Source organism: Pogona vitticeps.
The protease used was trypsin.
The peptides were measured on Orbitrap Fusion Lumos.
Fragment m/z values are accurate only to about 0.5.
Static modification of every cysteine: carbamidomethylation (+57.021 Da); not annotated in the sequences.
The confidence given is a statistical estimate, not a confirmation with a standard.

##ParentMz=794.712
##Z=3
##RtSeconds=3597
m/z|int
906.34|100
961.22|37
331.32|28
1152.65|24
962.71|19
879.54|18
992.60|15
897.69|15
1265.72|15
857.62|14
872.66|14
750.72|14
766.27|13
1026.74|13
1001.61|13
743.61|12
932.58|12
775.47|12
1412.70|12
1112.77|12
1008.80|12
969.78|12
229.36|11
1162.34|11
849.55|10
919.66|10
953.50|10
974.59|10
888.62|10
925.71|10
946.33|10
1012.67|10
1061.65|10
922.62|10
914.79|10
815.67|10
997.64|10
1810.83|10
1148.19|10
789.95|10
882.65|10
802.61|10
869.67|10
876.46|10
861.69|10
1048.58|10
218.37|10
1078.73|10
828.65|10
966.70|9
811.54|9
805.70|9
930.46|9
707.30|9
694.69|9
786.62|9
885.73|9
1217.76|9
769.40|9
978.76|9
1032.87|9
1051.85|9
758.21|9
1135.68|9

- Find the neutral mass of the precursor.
  Multiplying (m/z − 1.00728) by 3 gives a neutral mass of 2381.114 Da.

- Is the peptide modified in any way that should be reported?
  No reportable modification.

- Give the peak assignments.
  906.34 → y15 2+
961.22 → y16-H2O 2+
331.32 → b3
1152.65 → y9
879.54 → y7
992.60 → y8
1265.72 → y10
857.62 → y14 2+
1026.74 → y17 2+
743.61 → b13-H2O 2+
1412.70 → y11
953.50 → b9-NH3
1810.83 → y15
707.30 → y11 2+
1135.68 → y9-NH3

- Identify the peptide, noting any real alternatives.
  1. CGIIQPGEDFLCLEGKEFNR | confident

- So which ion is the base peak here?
  m/z: 906.34 | Ion: y15 2+ | Description: the last 15 residues (PGEDFLCLEGKEFNR), charge 2+

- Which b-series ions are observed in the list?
  b3.

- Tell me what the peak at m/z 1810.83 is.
  The signal at m/z 1810.83 is annotated y15: the last 15 residues (PGEDFLCLEGKEFNR), charge 1+.

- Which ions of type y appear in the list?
  y7, y8, y9, y10, y11, y14, y15 and y17.